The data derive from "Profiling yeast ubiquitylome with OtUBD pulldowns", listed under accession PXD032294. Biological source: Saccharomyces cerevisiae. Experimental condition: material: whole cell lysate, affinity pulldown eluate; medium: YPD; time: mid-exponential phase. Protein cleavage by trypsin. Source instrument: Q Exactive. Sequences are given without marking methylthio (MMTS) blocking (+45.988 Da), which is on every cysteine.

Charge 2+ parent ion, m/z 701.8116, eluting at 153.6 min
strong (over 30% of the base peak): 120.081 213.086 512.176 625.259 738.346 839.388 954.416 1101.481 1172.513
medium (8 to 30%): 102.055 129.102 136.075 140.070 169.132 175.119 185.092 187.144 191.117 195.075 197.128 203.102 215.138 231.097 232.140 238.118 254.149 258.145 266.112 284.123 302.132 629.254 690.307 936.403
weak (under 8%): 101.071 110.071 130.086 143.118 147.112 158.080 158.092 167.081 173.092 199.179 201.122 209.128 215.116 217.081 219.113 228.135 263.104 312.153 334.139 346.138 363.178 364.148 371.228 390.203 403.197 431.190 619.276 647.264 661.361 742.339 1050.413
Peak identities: 175.12 (y1 +R), 232.14 (y2 +G), 363.18 (y3 +M), 512.18 (y4 +C), 625.26 (y5 +I), 738.35 (y6 +L), 839.39 (y7 +T), 954.42 (y8 +D), 1101.48 (y9 +F), 1172.51 (y10 +A), 231.10 (b2 +ET), 302.13 (b3 +A), 158.09 (y1-NH3), 215.12 (y2-NH3), 936.40 (y8-H2O), 213.09 (b2-H2O), 284.12 (b3-H2O), 431.19 (b4-H2O), 647.26 (b6-H2O), 102.06 (a1), 203.10 (a2), 173.09 (int(TA)), 187.14 (int(TL-CO)), 191.12 (int(AF-CO)), 197.13 (int(TL-H2O)), 215.14 (int(TL)), 217.08 (int(DT)), 219.11 (int(AF)), 334.14 (int(AFD)), 346.14 (int(FDT-H2O)), 364.15 (int(FDT)), 120.08 (immonium F)
Assignment: ETAFDTLICMGR, probability 0.99
Modified residues: only the fixed ones | Theoretical neutral mass: 1401.6091 Da | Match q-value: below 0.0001 | Taxon: Saccharomyces cerevisiae | Stretches of unproven order: E1-T2